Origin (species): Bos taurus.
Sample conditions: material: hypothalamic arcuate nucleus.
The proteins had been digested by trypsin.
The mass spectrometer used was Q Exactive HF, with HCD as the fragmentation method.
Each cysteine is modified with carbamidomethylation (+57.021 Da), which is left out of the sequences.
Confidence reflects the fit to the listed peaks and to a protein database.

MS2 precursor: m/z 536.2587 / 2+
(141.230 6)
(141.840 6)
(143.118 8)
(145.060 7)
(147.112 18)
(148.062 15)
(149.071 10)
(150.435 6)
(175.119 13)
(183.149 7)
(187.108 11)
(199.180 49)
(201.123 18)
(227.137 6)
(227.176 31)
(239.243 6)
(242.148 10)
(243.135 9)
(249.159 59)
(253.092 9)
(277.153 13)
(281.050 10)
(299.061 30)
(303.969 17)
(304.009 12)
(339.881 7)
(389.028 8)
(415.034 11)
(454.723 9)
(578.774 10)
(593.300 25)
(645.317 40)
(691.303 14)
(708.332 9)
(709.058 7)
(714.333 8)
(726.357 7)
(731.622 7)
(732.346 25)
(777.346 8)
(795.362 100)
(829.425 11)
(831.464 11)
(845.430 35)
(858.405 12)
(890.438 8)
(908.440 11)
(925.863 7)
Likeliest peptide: YLSDSFSPR
Assignment confidence: 99%
Competing matches: n/a
Mods: none | Theoretical neutral mass: 1070.5033 Da | Bond coverage: 5 of 8 | Organism: Bos taurus | Neutral mass: 1070.503 Da | Order taken from the database: S5-P8
Peak annotations:
  175.119 y1
  249.159 a2
  277.153 b2
  454.723 y8++
  593.300 y5
  691.303 y6-NH3
  708.332 y6
  777.346 y7-H2O
  795.362 y7
  890.438 y8-H2O
  908.440 y8